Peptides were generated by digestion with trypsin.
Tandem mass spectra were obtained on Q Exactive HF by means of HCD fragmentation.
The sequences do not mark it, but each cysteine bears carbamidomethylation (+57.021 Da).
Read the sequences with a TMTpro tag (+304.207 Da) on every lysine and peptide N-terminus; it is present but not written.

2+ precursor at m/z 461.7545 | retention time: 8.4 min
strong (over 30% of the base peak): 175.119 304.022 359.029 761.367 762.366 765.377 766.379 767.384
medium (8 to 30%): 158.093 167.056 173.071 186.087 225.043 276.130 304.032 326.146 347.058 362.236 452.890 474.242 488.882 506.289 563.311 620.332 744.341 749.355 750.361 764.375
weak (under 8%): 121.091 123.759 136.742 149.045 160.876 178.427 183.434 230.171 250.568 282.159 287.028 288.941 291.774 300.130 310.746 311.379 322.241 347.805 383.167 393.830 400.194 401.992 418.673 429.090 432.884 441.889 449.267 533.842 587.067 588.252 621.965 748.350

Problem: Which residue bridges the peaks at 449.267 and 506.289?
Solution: Spacing 57.022 -> glycine (G), residue mass 57.021.

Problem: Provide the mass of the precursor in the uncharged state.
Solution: 921.494 Da, found by subtracting 1.00728 from the m/z and multiplying the difference by 2.

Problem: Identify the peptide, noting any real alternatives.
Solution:
- GSGGGQR | 0.99

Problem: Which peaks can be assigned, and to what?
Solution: 158.093 y1-NH3 | 175.119 y1 | 362.236 b1 | 400.194 y4-NH3 | 449.267 b2 | 474.242 y5 | 506.289 b3 | 563.311 b4 | 620.332 b5

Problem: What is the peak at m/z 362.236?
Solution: Identity of m/z 362.236: b1 - the first residue (G), charge 1+.